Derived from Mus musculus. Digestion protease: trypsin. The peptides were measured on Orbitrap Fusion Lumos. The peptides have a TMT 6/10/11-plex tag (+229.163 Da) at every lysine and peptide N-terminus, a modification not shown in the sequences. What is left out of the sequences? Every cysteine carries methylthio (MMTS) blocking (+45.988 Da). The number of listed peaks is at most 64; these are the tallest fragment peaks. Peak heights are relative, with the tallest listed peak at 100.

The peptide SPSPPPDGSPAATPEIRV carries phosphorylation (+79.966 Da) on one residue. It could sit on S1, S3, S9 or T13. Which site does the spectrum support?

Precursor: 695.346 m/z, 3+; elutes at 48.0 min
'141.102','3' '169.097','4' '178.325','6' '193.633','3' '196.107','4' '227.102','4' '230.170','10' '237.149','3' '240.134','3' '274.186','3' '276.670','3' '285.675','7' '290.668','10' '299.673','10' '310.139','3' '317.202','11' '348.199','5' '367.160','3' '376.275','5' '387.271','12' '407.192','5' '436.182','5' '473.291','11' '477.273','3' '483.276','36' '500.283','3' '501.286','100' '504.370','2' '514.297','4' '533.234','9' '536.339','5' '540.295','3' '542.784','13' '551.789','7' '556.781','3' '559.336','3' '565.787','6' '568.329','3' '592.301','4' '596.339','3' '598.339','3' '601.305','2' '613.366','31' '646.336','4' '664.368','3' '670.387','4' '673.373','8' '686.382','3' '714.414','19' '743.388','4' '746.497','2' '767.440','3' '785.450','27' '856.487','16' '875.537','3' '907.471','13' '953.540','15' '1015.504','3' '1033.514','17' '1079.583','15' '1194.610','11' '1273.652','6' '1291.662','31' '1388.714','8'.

Judged by y6 at 714.414, y7 at 785.450 and y8 at 856.487, the fit is to S9 and not to T13. The assignment to S9 agrees with b3 at 501.286, b4 at 598.339 and b7 at 907.471, while the assignment to S3 does not. A modification at S9 accounts for b1 at 317.202, b3 at 501.286 and b7 at 907.471, whereas one at S1 does not. Site = S9; peptide = SPSPPPDGS(+79.97)PAATPEIRV.

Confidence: very strong, 99%
Ion assignments:
mz,ion
274.186,y2
387.271,y3
613.366,y5
714.414,y6
785.450,y7
856.487,y8
953.540,y9
477.273,y9++
317.202,b1
501.286,b3
598.339,b4
907.471,b7
596.339,y5-NH3
767.440,y7-H2O
1079.583,y11-H3PO4
540.295,y11-H3PO4++
1194.610,y12-H3PO4
1291.662,y13-H3PO4
646.336,y13-H3PO4++
1388.714,y14-H3PO4
743.388,y15-H3PO4++
483.276,b3-H2O
1033.514,b9-H3PO4
473.291,a3
141.102,internal-PA-CO
169.097,internal-PA
227.102,internal-PE
240.134,internal-PAA
310.139,internal-PPD
367.160,internal-PPDG
407.192,internal-PPPD
230.170,whole tag